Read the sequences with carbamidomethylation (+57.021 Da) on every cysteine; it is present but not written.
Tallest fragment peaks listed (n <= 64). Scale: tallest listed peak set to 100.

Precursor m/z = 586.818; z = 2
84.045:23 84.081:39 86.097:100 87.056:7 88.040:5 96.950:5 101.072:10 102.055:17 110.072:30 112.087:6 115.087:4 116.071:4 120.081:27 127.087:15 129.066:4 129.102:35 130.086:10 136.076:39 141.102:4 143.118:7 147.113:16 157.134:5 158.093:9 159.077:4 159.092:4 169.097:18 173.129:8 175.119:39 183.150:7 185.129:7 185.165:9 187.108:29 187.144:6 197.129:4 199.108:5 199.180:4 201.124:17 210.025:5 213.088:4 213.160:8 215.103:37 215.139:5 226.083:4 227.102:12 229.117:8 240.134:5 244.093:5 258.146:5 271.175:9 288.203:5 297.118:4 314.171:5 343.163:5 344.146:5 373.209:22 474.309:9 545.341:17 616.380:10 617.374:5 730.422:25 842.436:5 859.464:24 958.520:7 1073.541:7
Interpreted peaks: 175.12 (y1 +R); 288.20 (y2 +I); 545.34 (y5 +ASV); 616.38 (y6 +A); 730.42 (y7 +N); 859.46 (y8 +E); 215.10 (b2 +VD); 314.17 (b3 +V); 158.09 (y1-NH3); 271.18 (y2-NH3); 842.44 (y8-NH3); 187.11 (a2); 159.08 (int AS); 185.17 (int VI-CO); 201.12 (int VE-CO); 213.16 (int VI); 226.08 (int EN-H2O); 229.12 (int VE); 240.13 (int ASV-H2O); 244.09 (int EN); 258.15 (int ASV); 343.16 (int VEN); 344.15 (int DVE); 84.05 (immonium E-H2O); 86.10 (immonium L/I); 87.06 (immonium N); 88.04 (immonium D); 102.06 (immonium E); 112.09 (immonium R-NH3)
Top hit: VDVENAASVIR
Confidence in the match: secure
Modified residues: none
Theoretical neutral mass: 1171.6197 Da
Explained intensity: 53%
Order taken from the database: V1-D2, A7-V9

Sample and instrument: Proteins were proteolysed with trypsin. Acquired with HCD fragmentation.